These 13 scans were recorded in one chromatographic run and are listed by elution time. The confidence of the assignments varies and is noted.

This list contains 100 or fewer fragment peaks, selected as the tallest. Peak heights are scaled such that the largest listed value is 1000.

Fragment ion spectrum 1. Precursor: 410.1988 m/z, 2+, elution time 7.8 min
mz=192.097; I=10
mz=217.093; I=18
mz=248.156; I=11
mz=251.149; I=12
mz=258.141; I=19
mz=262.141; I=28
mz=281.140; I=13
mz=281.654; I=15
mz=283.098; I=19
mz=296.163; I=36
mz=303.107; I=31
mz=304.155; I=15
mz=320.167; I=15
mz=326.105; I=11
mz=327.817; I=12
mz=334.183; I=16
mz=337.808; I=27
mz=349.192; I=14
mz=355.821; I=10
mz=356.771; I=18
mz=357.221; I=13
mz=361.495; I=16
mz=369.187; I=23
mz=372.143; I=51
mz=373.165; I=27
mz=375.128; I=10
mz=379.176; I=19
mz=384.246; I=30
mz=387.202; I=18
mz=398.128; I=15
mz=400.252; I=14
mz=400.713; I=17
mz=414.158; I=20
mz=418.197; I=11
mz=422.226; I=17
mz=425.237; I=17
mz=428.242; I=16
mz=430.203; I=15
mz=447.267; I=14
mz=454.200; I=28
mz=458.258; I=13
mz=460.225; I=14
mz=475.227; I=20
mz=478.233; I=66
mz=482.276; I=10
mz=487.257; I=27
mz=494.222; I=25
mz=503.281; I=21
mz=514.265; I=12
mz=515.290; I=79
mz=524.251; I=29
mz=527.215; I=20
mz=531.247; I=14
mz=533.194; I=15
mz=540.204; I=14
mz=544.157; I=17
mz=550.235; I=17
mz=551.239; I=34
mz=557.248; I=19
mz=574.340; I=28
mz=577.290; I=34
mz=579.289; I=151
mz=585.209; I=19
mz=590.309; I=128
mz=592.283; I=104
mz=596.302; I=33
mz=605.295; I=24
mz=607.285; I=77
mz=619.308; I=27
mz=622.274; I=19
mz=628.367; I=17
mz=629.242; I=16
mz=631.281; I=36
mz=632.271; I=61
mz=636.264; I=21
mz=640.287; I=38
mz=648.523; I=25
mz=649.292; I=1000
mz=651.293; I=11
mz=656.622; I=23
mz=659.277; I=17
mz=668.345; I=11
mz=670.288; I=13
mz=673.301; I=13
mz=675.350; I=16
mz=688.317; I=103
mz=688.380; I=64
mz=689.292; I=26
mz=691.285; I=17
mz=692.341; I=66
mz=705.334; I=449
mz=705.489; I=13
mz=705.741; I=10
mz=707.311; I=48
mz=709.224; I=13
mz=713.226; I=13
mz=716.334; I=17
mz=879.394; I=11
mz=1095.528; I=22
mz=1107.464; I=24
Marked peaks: y3 (349.192); y4 (478.233); y5 (592.283); y6 (649.292); b7 (673.301); y4-H2O (460.225); y6-H2O (631.281); y6-NH3 (632.271); b5-NH3 (454.200); b6-H2O (524.251)
Likeliest peptide: GLGNEAMK (highly likely, 85%)
Precursor error: -15.3 ppm | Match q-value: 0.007 | Protein: STI1 domain-containing protein (PDIGIT_LOCUS1198, A0A9W4XDS8) | Precursor neutral mass: 818.383 Da

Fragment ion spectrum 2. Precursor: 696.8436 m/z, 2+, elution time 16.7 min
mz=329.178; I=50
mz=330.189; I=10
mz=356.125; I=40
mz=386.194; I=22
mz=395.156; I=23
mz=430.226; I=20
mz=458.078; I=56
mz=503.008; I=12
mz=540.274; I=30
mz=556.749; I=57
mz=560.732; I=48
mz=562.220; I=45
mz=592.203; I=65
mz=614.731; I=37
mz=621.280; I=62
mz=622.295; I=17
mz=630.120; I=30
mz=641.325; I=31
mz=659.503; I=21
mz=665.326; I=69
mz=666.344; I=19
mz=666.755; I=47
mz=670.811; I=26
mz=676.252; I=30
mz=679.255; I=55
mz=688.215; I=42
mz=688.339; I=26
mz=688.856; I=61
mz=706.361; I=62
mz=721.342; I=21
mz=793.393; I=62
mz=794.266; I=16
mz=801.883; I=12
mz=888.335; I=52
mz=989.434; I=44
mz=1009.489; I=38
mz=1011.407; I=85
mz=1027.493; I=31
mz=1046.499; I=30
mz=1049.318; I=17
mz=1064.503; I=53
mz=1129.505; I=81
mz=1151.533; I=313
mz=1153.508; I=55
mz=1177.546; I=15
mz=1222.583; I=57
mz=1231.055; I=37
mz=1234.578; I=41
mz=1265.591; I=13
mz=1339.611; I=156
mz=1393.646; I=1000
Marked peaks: y9 (1064.503); y10 (1151.533); y11 (1222.583); b4 (329.178); y9-H2O (1046.499); prec-NH3++ (688.339)
Likeliest peptide: GLASFNSNAQQQK (about even, 60%)
Precursor neutral mass: 1391.673 Da

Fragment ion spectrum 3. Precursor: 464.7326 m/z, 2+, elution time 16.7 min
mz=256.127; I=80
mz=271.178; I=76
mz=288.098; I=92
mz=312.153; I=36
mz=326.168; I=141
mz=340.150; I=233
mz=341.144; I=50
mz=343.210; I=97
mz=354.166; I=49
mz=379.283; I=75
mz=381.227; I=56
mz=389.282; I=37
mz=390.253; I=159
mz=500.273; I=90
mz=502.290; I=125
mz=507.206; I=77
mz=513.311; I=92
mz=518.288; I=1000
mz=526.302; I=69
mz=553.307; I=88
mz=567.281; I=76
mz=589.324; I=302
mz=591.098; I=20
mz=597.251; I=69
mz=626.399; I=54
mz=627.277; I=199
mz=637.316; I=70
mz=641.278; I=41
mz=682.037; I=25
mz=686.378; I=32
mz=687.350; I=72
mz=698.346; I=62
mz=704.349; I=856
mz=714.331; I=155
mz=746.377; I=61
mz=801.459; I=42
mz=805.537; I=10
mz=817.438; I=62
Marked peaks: y4 (518.288); y5 (589.324); y7 (817.438); b3 (340.150); y4-H2O (500.273); a3 (312.153)
Likeliest peptide: [Gln->pyro-Glu]-QDIAEEIK (less likely, 25%)
Precursor neutral mass: 927.451 Da

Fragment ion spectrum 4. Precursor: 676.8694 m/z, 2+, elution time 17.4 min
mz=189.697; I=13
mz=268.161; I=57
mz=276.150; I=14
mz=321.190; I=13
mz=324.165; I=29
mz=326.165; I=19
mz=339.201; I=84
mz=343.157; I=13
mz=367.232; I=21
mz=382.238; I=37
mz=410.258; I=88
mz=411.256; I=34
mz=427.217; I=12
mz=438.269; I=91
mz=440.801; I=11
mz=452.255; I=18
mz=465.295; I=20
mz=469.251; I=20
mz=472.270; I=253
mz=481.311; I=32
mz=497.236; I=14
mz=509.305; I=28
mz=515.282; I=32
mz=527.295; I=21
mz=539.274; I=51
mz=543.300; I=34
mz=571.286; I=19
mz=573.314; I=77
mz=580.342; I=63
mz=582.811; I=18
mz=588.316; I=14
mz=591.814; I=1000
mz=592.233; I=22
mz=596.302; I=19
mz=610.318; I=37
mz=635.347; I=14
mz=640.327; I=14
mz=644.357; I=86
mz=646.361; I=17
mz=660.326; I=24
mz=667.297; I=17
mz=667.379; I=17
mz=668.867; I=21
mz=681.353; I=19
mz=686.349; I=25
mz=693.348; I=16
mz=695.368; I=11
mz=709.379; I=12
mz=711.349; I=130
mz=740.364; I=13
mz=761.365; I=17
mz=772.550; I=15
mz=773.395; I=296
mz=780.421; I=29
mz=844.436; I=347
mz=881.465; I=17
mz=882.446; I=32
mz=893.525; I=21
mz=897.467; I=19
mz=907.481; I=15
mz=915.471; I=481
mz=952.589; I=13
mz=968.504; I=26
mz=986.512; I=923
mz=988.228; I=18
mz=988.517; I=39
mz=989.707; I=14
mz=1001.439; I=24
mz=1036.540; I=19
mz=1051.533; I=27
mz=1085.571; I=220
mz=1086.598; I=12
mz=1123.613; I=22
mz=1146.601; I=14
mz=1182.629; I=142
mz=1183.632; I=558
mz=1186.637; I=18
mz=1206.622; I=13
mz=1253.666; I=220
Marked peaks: -
Likeliest peptide: unassigned
Precursor neutral mass: 1351.724 Da

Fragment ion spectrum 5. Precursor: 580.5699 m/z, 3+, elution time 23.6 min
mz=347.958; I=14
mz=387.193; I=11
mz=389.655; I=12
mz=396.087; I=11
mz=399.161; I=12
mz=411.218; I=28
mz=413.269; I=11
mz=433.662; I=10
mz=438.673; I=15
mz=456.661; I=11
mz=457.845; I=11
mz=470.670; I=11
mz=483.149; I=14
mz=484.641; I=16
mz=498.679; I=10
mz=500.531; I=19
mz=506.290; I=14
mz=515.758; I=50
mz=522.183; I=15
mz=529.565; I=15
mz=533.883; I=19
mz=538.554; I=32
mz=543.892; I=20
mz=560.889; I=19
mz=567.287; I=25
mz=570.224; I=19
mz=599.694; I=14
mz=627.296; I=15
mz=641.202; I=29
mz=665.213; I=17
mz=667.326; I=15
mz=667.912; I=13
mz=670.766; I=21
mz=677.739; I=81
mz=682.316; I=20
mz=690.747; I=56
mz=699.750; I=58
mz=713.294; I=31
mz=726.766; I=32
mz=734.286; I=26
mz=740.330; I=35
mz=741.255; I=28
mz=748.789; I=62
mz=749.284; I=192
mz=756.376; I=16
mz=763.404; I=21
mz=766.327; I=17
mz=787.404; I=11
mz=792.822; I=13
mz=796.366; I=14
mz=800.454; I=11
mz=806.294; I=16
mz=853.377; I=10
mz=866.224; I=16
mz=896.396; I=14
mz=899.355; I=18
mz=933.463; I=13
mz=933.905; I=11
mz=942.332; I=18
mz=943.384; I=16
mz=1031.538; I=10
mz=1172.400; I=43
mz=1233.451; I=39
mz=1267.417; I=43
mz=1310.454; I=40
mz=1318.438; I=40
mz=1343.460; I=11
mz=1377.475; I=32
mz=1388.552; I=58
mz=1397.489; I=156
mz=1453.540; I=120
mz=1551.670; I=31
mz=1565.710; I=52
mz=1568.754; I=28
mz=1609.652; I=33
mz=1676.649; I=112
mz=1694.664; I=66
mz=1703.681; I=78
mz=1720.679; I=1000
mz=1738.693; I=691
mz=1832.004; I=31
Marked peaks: -
Likeliest peptide: none found
Precursor neutral mass: 1738.688 Da

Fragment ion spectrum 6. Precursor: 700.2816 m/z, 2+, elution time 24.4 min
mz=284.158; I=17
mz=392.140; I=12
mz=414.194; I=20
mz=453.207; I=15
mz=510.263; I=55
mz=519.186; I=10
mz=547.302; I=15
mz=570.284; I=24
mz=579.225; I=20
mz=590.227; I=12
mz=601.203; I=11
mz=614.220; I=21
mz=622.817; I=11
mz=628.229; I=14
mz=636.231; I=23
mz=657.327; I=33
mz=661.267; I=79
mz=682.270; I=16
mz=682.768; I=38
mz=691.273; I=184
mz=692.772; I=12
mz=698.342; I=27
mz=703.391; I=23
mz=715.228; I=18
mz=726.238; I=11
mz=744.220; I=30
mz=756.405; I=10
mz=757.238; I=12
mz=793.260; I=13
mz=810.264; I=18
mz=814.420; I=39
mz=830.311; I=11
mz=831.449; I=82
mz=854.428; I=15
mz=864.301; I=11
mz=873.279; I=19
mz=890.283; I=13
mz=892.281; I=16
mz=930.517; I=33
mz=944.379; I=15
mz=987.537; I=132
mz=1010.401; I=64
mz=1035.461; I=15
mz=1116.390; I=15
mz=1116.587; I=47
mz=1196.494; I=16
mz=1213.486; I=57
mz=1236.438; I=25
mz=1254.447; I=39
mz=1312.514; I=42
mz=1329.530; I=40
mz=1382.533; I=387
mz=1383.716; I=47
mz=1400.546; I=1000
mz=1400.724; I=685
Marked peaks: -
Likeliest peptide: not identified
Precursor neutral mass: 1398.549 Da

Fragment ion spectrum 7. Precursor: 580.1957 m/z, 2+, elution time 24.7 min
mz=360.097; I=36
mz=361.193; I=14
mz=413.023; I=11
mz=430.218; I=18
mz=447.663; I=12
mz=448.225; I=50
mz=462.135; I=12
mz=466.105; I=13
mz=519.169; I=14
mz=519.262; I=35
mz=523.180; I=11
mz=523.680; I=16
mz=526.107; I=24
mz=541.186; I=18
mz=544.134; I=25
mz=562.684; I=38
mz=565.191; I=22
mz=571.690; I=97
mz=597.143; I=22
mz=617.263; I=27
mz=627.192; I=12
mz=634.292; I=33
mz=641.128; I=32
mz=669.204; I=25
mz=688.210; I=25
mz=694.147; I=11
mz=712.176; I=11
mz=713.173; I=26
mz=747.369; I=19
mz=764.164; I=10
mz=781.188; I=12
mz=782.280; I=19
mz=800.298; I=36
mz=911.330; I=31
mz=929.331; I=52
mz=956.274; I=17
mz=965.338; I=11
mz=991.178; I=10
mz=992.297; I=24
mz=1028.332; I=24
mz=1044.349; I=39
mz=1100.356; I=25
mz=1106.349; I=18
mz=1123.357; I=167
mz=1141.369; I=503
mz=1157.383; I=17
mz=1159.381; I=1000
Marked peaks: -
Likeliest peptide: no confident match
Precursor neutral mass: 1158.377 Da

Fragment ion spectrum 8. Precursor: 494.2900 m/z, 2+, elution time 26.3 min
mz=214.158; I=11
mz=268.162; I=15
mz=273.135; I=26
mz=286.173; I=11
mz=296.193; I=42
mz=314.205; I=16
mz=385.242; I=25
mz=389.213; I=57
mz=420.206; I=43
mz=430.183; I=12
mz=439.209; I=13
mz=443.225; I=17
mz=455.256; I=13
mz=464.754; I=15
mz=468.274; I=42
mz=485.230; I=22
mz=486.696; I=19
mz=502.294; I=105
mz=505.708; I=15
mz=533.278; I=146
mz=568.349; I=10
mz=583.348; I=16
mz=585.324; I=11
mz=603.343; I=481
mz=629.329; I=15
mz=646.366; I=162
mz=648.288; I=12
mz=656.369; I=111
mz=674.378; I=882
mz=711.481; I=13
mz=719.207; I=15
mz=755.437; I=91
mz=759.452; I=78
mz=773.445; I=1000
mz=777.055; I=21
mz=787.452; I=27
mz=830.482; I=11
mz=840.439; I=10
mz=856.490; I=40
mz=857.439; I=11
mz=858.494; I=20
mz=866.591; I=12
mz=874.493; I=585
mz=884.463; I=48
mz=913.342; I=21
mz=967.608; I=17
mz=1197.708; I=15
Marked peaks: y5 (603.343); y6 (674.378); y8 (874.493); b3 (314.205); b4 (385.242); y6-H2O (656.369); y8-H2O (856.490); b3-H2O (296.193)
Likeliest peptide: LLSADILSR (less likely, 30%)
Precursor neutral mass: 986.565 Da

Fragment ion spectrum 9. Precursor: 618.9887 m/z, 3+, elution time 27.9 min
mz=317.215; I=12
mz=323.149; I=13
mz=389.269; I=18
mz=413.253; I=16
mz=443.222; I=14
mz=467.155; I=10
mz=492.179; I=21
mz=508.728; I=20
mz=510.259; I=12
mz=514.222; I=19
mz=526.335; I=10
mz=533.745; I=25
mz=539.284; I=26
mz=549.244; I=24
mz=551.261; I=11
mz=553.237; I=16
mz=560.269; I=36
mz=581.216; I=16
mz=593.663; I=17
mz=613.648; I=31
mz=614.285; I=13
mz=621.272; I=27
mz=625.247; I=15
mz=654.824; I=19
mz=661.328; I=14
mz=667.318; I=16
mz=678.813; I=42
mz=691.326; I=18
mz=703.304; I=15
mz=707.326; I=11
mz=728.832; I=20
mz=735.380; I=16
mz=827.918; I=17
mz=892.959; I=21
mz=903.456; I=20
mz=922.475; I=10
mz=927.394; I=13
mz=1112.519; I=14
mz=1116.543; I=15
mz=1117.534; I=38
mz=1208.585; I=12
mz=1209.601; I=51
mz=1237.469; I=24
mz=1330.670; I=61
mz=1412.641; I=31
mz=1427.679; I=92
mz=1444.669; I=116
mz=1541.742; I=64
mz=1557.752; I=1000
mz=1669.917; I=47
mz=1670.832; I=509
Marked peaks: -
Likeliest peptide: unassigned
Precursor neutral mass: 1853.944 Da

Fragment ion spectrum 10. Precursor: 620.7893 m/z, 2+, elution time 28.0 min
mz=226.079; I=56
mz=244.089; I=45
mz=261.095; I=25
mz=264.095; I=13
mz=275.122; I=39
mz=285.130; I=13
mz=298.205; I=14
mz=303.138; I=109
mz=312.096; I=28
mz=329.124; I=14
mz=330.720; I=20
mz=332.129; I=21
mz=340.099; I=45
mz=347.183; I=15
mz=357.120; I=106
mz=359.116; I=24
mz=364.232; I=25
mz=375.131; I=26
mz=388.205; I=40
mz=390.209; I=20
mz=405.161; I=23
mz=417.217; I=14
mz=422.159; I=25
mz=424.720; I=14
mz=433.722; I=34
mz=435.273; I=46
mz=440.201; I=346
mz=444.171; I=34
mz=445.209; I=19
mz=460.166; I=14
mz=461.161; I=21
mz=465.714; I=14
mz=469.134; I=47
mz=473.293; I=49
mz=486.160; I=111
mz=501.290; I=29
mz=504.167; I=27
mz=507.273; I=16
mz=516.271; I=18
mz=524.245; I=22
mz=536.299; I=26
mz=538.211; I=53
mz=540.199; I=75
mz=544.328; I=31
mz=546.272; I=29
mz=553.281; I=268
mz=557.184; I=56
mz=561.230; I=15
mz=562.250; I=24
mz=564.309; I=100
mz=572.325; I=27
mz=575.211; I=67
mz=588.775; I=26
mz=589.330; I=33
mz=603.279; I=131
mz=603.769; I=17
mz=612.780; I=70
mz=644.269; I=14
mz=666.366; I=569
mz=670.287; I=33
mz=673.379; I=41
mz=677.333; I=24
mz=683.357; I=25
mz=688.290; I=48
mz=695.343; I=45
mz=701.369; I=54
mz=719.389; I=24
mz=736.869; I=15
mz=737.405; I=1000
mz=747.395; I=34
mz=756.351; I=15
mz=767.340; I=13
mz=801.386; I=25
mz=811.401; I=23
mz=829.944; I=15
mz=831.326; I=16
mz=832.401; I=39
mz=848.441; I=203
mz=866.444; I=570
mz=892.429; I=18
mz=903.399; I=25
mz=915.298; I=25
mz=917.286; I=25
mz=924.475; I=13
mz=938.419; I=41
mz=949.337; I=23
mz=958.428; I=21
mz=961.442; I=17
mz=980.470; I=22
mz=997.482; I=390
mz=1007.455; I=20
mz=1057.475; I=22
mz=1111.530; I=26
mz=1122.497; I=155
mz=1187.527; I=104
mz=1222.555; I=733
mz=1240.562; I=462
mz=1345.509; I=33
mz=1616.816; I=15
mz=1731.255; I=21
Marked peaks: -
Likeliest peptide: unassigned
Precursor neutral mass: 1239.564 Da

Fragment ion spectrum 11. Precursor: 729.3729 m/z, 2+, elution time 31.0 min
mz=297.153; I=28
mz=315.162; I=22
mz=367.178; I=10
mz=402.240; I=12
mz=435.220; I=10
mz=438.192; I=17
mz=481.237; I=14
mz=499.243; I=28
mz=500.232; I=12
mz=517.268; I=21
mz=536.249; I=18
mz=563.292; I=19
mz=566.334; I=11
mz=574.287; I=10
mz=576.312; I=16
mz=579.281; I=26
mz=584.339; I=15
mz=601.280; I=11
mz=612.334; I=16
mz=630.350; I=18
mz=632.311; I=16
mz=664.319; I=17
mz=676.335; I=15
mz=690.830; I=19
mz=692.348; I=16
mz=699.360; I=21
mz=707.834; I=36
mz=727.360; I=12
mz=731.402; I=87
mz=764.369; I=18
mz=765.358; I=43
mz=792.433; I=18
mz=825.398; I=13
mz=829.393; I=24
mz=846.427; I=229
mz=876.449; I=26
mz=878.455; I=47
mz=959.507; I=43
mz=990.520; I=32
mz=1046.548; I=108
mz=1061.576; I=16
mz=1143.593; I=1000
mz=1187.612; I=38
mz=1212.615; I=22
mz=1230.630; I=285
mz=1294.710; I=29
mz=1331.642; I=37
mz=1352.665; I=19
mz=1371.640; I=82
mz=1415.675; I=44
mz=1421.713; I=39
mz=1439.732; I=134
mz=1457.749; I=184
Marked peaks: -
Likeliest peptide: none found
Precursor neutral mass: 1456.731 Da

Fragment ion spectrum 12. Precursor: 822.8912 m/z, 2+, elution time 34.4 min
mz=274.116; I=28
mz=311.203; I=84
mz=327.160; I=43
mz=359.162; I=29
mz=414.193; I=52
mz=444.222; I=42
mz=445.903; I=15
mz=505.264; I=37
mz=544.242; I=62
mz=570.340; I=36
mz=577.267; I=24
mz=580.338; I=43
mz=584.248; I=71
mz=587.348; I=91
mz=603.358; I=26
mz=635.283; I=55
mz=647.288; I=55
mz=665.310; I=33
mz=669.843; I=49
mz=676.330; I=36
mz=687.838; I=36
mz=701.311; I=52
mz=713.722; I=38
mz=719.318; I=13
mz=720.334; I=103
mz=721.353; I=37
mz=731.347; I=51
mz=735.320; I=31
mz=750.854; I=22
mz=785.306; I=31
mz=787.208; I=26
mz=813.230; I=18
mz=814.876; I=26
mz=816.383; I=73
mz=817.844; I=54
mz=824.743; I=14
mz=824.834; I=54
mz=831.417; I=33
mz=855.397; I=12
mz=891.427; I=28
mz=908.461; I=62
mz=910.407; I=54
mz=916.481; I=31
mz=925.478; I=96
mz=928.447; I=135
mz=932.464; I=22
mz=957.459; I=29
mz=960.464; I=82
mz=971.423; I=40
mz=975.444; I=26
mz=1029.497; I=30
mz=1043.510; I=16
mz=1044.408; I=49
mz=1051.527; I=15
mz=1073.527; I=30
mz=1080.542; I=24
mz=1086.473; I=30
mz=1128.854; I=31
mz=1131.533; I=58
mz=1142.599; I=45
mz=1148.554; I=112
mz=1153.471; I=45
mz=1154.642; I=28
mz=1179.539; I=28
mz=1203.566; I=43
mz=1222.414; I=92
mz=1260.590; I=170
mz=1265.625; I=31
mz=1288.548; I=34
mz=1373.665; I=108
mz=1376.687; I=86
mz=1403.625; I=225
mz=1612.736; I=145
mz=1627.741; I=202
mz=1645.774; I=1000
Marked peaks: -
Likeliest peptide: no confident match
Precursor neutral mass: 1643.768 Da

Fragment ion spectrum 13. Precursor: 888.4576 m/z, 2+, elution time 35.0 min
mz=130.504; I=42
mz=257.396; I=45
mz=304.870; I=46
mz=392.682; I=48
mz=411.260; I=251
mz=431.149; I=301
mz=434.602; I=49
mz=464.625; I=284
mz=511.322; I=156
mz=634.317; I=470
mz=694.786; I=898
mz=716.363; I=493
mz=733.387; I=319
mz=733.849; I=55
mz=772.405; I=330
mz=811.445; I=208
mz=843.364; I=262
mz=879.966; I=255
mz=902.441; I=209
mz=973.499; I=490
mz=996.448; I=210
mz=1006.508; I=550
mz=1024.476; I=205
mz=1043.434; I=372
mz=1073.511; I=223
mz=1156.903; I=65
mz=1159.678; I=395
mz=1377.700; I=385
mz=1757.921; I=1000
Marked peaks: -
Likeliest peptide: no reliable match
Precursor neutral mass: 1774.901 Da

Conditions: The sample derives from Periconia digitata. Experimental condition: strain: Y3 (CNCM I-4278); material: mycelium. Proteins were cut into peptides with trypsin. Measured on timsTOF Pro.